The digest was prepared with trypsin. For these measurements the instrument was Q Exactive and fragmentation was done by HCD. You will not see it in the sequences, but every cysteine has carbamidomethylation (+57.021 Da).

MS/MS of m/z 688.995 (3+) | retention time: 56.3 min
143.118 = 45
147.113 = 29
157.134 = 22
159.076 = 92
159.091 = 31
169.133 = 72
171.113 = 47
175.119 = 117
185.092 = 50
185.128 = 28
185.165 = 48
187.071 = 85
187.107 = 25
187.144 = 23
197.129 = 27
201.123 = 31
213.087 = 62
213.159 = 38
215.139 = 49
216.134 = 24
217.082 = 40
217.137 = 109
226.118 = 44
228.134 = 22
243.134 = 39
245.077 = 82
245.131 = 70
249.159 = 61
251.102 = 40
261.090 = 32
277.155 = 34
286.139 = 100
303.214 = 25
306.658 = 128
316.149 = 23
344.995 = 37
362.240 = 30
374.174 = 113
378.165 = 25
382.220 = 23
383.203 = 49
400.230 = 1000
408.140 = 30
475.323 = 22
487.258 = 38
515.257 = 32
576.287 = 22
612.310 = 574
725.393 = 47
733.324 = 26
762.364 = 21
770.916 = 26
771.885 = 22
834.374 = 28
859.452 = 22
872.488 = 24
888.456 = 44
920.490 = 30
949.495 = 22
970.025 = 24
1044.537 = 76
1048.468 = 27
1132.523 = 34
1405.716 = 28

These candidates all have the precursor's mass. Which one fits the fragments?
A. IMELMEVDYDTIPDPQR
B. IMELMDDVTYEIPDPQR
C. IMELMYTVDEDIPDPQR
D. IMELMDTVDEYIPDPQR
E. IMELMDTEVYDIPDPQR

D (IMELMDTVDEYIPDPQR).

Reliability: firm
What each peak is: y1+ (175.119) | y3+ (400.230) | y4+ (515.257) | y5+ (612.310) | y5++ (306.658) | y6+ (725.393) | y7+ (888.456) | y9+ (1132.523) | b2+ (245.131) | b3+ (374.174) | b4+ (487.258) | b6+ (733.324) | b7+ (834.374) | b9+ (1048.468) | y3-H2O+ (382.220) | y3-NH3+ (383.203) | a2+ (217.137) | internal PD-CO (185.092) | internal TV (201.123) | internal PD (213.087) | internal EL-CO (215.139) | internal DT (217.082) | internal PQ (226.118) | internal EL (243.134) | internal DE (245.077) | internal YI-CO (249.159) | internal ME (261.090) | internal YI (277.155) | internal DTV (316.149) | internal DEY (408.140)